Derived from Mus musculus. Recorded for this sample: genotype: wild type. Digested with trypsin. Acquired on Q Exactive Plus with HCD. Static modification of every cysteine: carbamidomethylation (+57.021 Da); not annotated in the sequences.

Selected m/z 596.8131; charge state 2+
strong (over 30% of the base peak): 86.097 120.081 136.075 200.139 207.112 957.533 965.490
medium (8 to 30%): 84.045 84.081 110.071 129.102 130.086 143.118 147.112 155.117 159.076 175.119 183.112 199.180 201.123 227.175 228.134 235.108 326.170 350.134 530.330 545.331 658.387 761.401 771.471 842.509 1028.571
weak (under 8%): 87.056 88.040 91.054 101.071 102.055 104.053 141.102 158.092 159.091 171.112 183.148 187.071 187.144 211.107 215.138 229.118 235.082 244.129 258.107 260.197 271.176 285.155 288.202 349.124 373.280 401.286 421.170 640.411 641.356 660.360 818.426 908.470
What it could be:
#1 NLGFTDGDLLK - almost certain, 99%
Molecular formula: C53H85N13O18
Error: -1.6 ppm
Share of listed intensity explained: 40%
Precursor neutral mass: 1191.612 Da
Residues whose order the peaks leave open: N1-L2, G7-D8
Ions assigned: 147.112 = y1 +K, 260.197 = y2 +L, 373.280 = y3 +L, 545.331 = y5 +GD, 660.360 = y6 +D, 761.401 = y7 +T, 908.470 = y8 +F, 965.490 = y9 +G, 228.134 = b2 +NL, 285.155 = b3 +G, 129.102 = y1-H2O, 130.086 = y1-NH3, 211.107 = b2-NH3, 87.056 = a1, 200.139 = a2, 421.170 = internal GFTD, 84.081 = imm K-NH3, 86.097 = imm L/I, 88.040 = imm D, 120.081 = imm F